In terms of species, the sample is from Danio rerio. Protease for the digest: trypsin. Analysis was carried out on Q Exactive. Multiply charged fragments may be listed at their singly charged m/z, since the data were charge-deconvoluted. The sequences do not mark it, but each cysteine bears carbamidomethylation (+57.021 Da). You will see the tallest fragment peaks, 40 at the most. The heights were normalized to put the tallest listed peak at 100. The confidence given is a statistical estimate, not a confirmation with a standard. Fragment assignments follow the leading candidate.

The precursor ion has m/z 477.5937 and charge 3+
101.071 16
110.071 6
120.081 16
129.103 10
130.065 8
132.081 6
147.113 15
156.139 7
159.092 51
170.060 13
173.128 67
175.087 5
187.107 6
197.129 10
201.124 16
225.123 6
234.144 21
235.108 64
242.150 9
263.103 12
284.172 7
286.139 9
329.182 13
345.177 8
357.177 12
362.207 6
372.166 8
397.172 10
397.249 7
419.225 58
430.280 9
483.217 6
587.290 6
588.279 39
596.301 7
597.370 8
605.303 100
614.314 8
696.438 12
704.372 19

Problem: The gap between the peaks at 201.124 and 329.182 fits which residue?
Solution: Between the peaks lies a gap of 128.058, matching glutamine (Q), for which the residue mass is 128.059.

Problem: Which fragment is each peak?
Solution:
147.113 y1 +K
234.144 y2 +S
362.207 y3 +Q
419.225 y4 +G
605.303 y5 +W
704.372 y6 +V
201.124 b2 +SI
329.182 b3 +Q
614.314 b6 +LDG
129.103 y1-H2O
345.177 y3-NH3
587.290 y5-H2O
588.279 y5-NH3
596.301 b6-H2O
173.128 a2
242.150 internal IQ
286.139 internal LDG
357.177 internal QLD
372.166 internal WGQ
101.071 imm Q
159.092 imm W

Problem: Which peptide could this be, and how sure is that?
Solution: SIQLDGLVWGQSK, probability 0.99

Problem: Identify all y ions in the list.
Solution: y1, y2, y3, y4, y5 and y6.

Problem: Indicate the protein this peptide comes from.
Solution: Elongation factor 1-beta (eef1b2, Q7ZV16), residues 164 to 176.

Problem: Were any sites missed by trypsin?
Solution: No missed sites.